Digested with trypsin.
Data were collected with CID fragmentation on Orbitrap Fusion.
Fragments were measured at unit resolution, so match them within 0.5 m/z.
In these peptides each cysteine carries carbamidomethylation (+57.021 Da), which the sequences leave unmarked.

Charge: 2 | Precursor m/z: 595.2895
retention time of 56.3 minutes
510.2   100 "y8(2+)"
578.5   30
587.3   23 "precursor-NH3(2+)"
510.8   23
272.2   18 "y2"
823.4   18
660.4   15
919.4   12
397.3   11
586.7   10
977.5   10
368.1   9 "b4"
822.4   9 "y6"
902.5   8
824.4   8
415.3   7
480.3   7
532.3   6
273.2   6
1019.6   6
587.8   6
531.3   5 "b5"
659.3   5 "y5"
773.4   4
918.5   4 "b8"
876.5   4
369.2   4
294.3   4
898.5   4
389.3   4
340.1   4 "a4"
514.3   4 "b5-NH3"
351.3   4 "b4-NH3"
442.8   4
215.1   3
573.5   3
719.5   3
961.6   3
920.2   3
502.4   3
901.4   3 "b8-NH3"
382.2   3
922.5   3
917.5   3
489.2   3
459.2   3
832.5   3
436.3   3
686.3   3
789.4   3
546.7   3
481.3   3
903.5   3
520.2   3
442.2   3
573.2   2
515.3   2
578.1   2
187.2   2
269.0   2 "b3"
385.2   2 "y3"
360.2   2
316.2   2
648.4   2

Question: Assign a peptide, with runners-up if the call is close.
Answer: GNPVYCNLPR 0.99

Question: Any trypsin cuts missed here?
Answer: None present.

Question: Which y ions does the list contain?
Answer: y2, y3, y5, y6 and y8.

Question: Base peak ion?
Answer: The ion y8(2+) gives the peak at m/z 510.2; it corresponds to the last 8 residues (PVYCNLPR), charge 2+.